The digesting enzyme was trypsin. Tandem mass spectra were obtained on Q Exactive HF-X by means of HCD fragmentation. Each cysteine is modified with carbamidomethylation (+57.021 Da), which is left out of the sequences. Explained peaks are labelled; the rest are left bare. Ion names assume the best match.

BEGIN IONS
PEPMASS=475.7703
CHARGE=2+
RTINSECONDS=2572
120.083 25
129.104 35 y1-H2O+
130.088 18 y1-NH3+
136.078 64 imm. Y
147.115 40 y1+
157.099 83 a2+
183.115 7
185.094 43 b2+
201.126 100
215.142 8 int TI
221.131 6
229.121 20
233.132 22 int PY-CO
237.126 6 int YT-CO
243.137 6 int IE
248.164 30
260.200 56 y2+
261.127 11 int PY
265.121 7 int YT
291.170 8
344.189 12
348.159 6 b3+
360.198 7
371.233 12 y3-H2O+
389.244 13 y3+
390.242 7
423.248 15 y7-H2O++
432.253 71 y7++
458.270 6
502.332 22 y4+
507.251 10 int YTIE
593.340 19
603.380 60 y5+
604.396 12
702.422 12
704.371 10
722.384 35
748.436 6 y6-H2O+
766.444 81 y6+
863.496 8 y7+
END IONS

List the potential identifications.
SPYTIELK
How sure: near certain, 99%
Alternatives: none

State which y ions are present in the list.
y1, y2, y3, y4, y5, y6 and y7.

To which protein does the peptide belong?
Methionine gamma-lyase family protein (RAK27_06220, A0AAW9K4E8, Carnobacterium maltaromaticum), residues 5 to 12.